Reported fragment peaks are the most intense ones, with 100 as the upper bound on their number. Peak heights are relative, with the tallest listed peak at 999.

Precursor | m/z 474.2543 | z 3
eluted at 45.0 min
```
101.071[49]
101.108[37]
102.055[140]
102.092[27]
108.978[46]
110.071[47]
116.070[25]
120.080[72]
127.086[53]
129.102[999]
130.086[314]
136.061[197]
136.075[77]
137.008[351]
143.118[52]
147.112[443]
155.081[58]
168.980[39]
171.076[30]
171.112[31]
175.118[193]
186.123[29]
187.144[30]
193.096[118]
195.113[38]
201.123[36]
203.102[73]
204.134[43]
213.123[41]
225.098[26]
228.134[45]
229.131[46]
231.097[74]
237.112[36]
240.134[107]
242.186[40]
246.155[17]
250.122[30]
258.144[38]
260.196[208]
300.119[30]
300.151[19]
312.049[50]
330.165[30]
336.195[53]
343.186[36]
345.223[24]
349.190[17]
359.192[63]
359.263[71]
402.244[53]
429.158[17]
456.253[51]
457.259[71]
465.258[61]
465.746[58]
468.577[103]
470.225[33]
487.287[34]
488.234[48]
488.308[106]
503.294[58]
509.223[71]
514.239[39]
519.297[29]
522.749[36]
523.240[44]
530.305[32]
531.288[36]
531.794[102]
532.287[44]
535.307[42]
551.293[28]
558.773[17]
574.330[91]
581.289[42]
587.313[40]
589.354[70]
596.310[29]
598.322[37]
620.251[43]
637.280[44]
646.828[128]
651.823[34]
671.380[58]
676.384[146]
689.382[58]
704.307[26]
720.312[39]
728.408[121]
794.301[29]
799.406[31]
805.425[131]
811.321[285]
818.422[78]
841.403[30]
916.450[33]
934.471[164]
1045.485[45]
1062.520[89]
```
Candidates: {"KTEKEESTEVLK": 0.99}
Modified residues: none; Molecular formula: C60H105N15O24; Precursor error: -3.2 ppm; Share of listed intensity explained: 47%; Bonds covered: 11 of 11; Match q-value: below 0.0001; Residues whose order the peaks leave open: none
Fragment ions: y1-H2O at 129.102, y1 at 147.112, y1-NH3 at 130.086, y2 at 260.196, y8 at 934.471, y6 at 676.384, immonium E at 102.055, y7 at 805.425, y11 2+ at 646.828, y4 at 488.308, precursor-NH3 3+ at 468.577, y9 2+ at 531.794, y3 at 359.263, y5 at 589.354, b3 at 359.192, internal-TEKE at 488.234, b9-NH3 2+ at 523.240, b10 2+ at 581.289, b2-NH3 at 213.123, y2-H2O at 242.186, y10-H2O 2+ at 587.313, a1 at 101.108, b5-H2O at 598.322, b9-H2O 2+ at 522.749, b4 at 487.287, y8-H2O at 916.450, internal-TEV at 330.165, y10 2+ at 596.310, b5-NH3 2+ at 300.151

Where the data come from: Species listed for the study: Macaca mulatta and Rattus norvegicus. Heat-stable (boiled, high salt, beta-mercaptoethanol) brain lysate; DTT or TCEP reduction, iodoacetamide alkylation, trypsin digestion, C18 desalting; total or TiO2-enriched phosphopeptides; nanoAcquity C18 140 min gradient, Q Exactive Plus, top-20 DDA HCD. Proteins were digested with trypsin.